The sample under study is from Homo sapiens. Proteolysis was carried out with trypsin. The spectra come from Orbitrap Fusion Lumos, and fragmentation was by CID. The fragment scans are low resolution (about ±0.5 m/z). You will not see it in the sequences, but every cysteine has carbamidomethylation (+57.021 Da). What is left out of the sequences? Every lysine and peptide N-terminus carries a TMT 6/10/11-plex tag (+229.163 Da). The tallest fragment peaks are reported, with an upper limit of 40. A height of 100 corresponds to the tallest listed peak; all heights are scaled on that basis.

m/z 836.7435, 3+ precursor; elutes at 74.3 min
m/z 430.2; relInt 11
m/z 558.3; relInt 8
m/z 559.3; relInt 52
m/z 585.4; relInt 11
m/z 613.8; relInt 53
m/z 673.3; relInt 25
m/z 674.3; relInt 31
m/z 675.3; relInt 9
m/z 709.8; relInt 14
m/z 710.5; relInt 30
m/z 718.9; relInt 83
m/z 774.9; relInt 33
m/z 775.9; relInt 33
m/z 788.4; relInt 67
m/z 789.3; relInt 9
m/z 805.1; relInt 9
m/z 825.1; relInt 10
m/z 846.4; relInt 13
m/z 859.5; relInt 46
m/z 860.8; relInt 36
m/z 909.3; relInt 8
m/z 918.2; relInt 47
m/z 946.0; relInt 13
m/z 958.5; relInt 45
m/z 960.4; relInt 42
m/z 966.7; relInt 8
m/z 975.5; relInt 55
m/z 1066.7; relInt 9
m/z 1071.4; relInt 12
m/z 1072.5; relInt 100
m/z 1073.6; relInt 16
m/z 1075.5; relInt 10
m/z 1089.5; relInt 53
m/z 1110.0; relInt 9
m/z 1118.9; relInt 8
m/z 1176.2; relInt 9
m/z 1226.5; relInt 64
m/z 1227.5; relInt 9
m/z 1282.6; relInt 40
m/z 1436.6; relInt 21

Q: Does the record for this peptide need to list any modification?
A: Nope.

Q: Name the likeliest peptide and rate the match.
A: GSALDDAVNPLHENGDDSLSPR
Certainty: 99%

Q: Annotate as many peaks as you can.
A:
| m/z | ion |
|---|---|
| 1072.5 | b9+ |
| 718.9 | y13++ |
| 788.4 | b6+ |
| 1226.5 | y11+ |
| 975.5 | b17++ |
| 613.8 | y11++ |
| 1089.5 | y10+ |
| 559.3 | y5+ |
| 918.2 | b16++ or y17++ |
| 859.5 | b7+ |
| 958.5 | b8+ |
| 960.4 | y9+ |
| 1282.6 | b11+ |
| 860.8 | y16++ or b15++ |
| 774.9 | b13++ |
| 674.3 | y6+ |
| 673.3 | b5+ |
| 1436.6 | y13+ |
| 1073.6 | b9+ M+1 |
| 846.4 | y8+ |
| 1071.4 | y10-H2O+ |
| 430.2 | b7++ |
| 585.4 | b10++ |
| 1075.5 | b19++ |
| 1227.5 | y11+ M+1 |
| 789.3 | y7+ |
| 1110.0 | b20-H2O++ |
| 1066.7 | b19-H2O++ |
| 675.3 | y6+ M+1 |
| 1118.9 | b20++ |
| 558.3 | b4+ |

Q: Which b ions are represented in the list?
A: b4, b5, b6, b7, b8, b9, b10, b11, b13, b17, b19 and b20.

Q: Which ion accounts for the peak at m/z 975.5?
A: You are looking at b17++ at m/z 975.5, which corresponds to the first 17 residues (GSALDDAVNPLHENGDD), charge 2+.

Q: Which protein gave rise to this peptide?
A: PHD finger protein 20 (PHF20, Q9BVI0), residues 861 to 882.

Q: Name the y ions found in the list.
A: y5, y6, y7, y8, y9, y10, y11 and y13.